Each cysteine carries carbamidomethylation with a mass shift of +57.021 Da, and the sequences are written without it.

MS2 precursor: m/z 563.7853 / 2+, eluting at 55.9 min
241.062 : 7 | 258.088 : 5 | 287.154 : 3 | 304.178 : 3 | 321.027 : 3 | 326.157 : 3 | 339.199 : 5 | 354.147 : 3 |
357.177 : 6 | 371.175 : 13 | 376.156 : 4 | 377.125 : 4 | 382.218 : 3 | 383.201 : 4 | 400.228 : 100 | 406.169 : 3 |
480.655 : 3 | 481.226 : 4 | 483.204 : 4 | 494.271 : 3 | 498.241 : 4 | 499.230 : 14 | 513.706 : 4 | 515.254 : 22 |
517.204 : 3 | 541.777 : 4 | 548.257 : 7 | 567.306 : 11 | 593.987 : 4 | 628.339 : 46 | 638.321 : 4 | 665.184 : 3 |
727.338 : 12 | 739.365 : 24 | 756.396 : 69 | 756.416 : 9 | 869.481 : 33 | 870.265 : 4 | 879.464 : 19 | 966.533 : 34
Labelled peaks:
400.228	y3
515.254	y4
628.339	y5
756.396	y6
869.481	y7
966.533	y8
258.088	b2
371.175	b3
499.230	b4
727.338	b6
382.218	y3-H2O
383.201	y3-NH3
739.365	y6-NH3
481.226	b4-H2O
339.199	int. PLQ
357.177	int. QLD
Suggested sequence: CPLQLDPQR (very high)
Modified residues: only the fixed ones | Error: -3.6 ppm | Share of listed intensity explained: 77% | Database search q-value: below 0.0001 | Order not shown by the fragments: P7-R9

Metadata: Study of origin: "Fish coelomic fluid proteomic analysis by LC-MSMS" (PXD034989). The digestion used trypsin. Spectra were acquired on timsTOF Pro.